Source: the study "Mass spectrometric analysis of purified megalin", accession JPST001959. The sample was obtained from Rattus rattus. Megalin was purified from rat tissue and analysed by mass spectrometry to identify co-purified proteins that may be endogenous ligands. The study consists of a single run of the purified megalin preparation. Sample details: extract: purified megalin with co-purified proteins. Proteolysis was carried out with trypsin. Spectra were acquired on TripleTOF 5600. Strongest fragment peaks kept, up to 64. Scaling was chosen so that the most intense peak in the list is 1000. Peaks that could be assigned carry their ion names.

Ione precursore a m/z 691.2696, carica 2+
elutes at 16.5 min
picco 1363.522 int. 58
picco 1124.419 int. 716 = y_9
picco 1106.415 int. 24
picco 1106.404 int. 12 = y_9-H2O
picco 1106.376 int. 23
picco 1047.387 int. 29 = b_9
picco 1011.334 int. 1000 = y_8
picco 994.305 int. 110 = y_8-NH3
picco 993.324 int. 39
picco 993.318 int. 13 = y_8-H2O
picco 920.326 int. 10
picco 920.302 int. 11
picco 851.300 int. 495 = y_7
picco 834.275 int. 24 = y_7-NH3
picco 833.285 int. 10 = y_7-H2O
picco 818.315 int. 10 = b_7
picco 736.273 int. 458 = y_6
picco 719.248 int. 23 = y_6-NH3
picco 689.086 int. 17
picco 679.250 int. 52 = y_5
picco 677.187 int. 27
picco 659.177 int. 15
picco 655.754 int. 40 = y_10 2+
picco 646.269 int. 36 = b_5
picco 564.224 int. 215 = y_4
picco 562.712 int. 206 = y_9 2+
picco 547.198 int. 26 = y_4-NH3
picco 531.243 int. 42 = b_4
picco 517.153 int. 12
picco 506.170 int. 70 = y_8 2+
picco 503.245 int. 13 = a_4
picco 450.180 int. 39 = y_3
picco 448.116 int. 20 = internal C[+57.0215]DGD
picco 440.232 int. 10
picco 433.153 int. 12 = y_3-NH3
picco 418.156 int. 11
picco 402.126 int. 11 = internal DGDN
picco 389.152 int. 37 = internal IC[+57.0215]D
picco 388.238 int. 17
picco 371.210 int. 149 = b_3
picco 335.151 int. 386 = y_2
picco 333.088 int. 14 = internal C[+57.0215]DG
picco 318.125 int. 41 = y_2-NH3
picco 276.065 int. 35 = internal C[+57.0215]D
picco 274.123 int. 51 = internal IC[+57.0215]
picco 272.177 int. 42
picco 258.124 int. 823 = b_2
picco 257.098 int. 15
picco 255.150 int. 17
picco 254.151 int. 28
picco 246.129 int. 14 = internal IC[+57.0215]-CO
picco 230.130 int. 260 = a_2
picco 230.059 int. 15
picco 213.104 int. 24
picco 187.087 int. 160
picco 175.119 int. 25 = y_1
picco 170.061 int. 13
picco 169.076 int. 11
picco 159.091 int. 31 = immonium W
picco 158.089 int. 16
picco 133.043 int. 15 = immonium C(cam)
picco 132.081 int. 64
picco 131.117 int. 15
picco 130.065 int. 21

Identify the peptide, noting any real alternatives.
{"AWIC[+57.0215]DGDNDC[+57.0215]R": "confident, 99%"}

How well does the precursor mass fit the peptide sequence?
Calc. m/z 691.2666, error +4.3 ppm.

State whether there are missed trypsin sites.
There are none.